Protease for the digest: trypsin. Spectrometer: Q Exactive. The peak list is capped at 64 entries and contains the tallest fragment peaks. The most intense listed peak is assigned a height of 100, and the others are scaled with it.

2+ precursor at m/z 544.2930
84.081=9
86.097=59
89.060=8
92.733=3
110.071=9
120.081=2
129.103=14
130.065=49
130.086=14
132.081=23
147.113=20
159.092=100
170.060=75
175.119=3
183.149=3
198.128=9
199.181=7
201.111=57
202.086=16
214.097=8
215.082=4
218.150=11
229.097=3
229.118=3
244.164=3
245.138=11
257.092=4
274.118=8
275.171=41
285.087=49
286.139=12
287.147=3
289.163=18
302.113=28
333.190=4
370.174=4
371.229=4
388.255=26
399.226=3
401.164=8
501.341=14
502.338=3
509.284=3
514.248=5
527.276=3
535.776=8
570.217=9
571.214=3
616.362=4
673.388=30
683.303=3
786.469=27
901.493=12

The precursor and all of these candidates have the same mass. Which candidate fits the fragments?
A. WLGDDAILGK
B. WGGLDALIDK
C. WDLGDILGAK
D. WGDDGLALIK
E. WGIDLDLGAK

Result: C, WDLGDILGAK.

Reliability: near certain
Identified fragments: 147.113 is y1 | 218.150 is y2 | 275.171 is y3 | 388.255 is y4 | 501.341 is y5 | 616.362 is y6 | 673.388 is y7 | 786.469 is y8 | 901.493 is y9 | 302.113 is b2 | 129.103 is y1-H2O | 130.086 is y1-NH3 | 371.229 is y4-NH3 | 274.118 is a2 | 535.776 is p-NH3^2+ | 229.118 is DL internal | 286.139 is DLG internal | 399.226 is LGDI internal | 401.164 is DLGD internal | 84.081 is Imm-K-NH3 | 86.097 is Imm-L/I | 159.092 is Imm-W